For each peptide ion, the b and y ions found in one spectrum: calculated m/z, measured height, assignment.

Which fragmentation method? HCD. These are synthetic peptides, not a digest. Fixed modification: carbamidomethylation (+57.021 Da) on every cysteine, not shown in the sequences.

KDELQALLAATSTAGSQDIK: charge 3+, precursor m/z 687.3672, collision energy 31
147.113 22% y1
244.129 8% b2
260.197 23% y2
307.661 4% b5++
343.179 9% b6++
373.172 3% b3
375.224 11% y3
399.721 27% b7++
410.214 6% y8++
456.263 33% b8++
486.256 12% b4
491.782 41% b9++
503.282 6% y4
527.301 19% b10++
577.824 20% b11++
590.314 19% y5
614.314 11% b5
647.336 100% y6
685.352 40% b6
718.373 66% y7
798.436 64% b7
819.421 49% y8
906.453 46% y9
911.520 50% b8
982.557 43% b9
1007.500 31% y10
1053.594 29% b10
1078.537 12% y11
1149.575 11% y12
1154.642 7% b11

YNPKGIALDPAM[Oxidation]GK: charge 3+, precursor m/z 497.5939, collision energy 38
147.113 12% y1
204.134 21% y2
252.134 7% b4++
260.133 54% y5++
278.114 38% b2
317.647 3% y6++
351.170 39% y3
372.706 1% b7++
375.166 1% b3
422.207 32% y4
429.248 1% b8++
503.261 1% b4
519.260 100% y5
558.808 2% y11++
560.283 6% b5
607.334 2% y12++
634.286 13% y6
673.367 5% b6
744.404 9% b7
747.371 2% y7
818.408 3% y8
857.488 1% b8
931.492 1% y9
972.515 1% b9
988.513 3% y10

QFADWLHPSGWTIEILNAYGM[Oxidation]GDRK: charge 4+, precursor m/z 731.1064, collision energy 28
147.113 12% y1
159.092 26% y4+++
276.134 11% b2
303.214 14% y2
457.213 12% y8++
514.235 16% y9++
570.777 31% y10++
627.319 28% y11++
675.335 47% y18+++
679.319 21% y6
691.840 59% y12++
721.021 38% y19+++
748.382 32% y13++
758.716 18% y20+++
770.373 12% b13++
798.906 30% y14++
820.742 36% y21+++
842.383 24% y7
859.085 50% y22+++
882.764 62% y23+++
920.457 14% y16++
931.787 21% y24+++
1012.499 100% y18++
1027.463 28% y9

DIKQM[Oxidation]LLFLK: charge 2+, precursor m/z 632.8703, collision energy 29
147.113 30% y1
229.118 7% b2
260.197 25% y2
316.657 1% b5++
357.213 4% b3
373.199 3% b6++
407.265 25% y3
429.741 5% b7++
454.767 2% y7++
485.272 7% b4
503.276 4% b8++
518.815 100% y8++
520.349 9% y4
559.818 1% b9++
575.357 72% y9++
745.391 7% b6
780.469 13% y6
858.475 8% b7
908.527 32% y7
1005.544 8% b8
1036.622 13% y8
1118.628 4% b9

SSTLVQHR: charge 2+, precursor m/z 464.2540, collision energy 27
175.071 12% b2
175.119 63% y1
276.119 13% b3
312.178 13% y2
326.698 11% y5++
377.222 64% y6++
389.203 9% b4
420.738 34% y7++
440.236 60% y3
539.305 100% y4
616.330 12% b6
652.389 55% y5
753.437 46% y6

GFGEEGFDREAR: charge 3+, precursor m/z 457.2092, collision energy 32
175.119 6% y1
205.097 8% b2
246.156 15% y2
262.119 2% b3
266.154 12% y4++
323.667 1% y5++
375.199 2% y3
391.161 1% b4
397.201 1% y6++
425.712 15% y7++
490.233 18% y8++
520.204 1% b5
531.300 1% y4
554.755 7% y9++
583.265 100% y10++
646.327 1% y5
656.799 1% y11++
850.417 1% y7

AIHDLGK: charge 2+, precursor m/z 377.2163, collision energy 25
147.113 28% y1
185.128 19% b2
285.156 100% y5++
317.218 23% y3
322.187 6% b3
341.698 15% y6++
432.245 8% y4
437.214 18% b4
569.304 81% y5

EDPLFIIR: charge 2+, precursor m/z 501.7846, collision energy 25
175.119 5% y1
245.077 9% b2
288.203 16% y2
331.223 1% y5++
342.130 2% b3
379.750 100% y6++
401.287 27% y3
437.263 2% y7++
455.214 1% b4
548.355 40% y4
602.282 1% b5
661.440 10% y5
715.366 1% b6
758.492 29% y6
828.450 1% b7
873.519 1% y7

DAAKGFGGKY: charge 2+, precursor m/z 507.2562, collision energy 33
182.081 39% y1
187.071 88% b2
258.108 13% b3
310.176 22% y2
367.198 8% y3
378.706 21% y7++
386.203 3% b4
414.224 26% y8++
416.719 6% b9++
424.219 19% y4
443.225 12% b5
449.743 25% y9++
571.287 12% y5
590.293 13% b6
628.309 100% y6
704.336 28% b8
756.404 45% y7
827.441 33% y8
832.431 22% b9

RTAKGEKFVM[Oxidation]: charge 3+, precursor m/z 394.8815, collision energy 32
166.053 100% y1
257.658 10% b5++
258.156 31% b2
265.122 10% y2
322.180 4% b6++
329.193 94% b3
386.227 44% b7++
427.726 2% y7++
457.288 29% b4
459.761 58% b8++
509.296 30% b9++
514.310 5% b5
540.285 10% y4
643.352 23% b6
726.349 9% y6
771.447 20% b7
918.516 3% b8

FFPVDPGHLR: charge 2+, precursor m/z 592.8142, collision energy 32
175.119 3% y1
288.203 1% y2
290.172 5% y5++
295.144 8% b2
347.685 4% y6++
392.197 1% b3
397.219 2% y7++
425.262 1% y3
445.746 75% y8++
482.283 2% y4
491.265 1% b4
519.280 6% y9++
579.336 100% y5
606.292 1% b5
694.363 26% y6
793.432 7% y7
890.484 38% y8
1037.553 1% y9

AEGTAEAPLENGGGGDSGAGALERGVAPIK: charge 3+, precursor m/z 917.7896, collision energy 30
147.113 3% y1
201.087 12% b2
258.108 4% b3
357.250 12% y3
359.156 7% b4
428.287 6% y4
430.193 4% b5
559.236 4% b6
630.273 6% b7
663.380 3% y14++
740.478 2% y7
777.915 1% y17++
806.426 1% y18++
834.937 9% y19++
869.520 1% y8
891.958 13% y20++
956.480 11% y21++
1013.022 7% y22++
1061.548 100% y23++
1097.067 26% y24++
1110.663 1% y11
1161.588 12% y25++
1181.700 1% y12
1197.106 7% y26++
1238.722 1% y13
1276.141 4% y28++
1325.754 6% y14
1668.866 1% y19

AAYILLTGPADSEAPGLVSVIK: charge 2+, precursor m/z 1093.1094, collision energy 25
147.113 3% y1
260.197 12% y2
306.145 35% b3
359.265 5% y3
419.229 64% b4
446.297 39% y4
532.313 99% b5
545.366 15% y5
645.397 61% b6
691.880 3% y14++
715.471 2% y7
720.391 4% y15++
746.445 44% b7
770.914 6% y16++
803.466 21% b8
812.524 63% y8
827.457 10% y17++
883.561 18% y9
883.999 9% y18++
900.519 1% b9
940.541 4% y19++
971.556 3% b10
1012.604 6% y10
1022.072 1% y20++
1086.583 3% b11
1099.636 14% y11
1173.615 1% b12
1214.663 10% y12
1285.700 4% y13
1302.658 3% b13
1373.695 10% b14
1382.753 88% y14
1439.774 100% y15
1540.822 61% y16
1640.853 1% b17
1653.906 18% y17
1739.921 2% b18
1766.990 6% y18

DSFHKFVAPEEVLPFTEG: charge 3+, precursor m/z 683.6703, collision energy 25
205.082 12% y2
306.130 16% y3
466.735 3% b8++
550.251 15% y5
644.304 10% b11++
693.838 41% b12++
750.380 100% b13++
798.906 8% b14++
861.425 6% b7
872.441 36% b15++
922.965 32% b16++
923.972 6% y16++
932.462 9% b8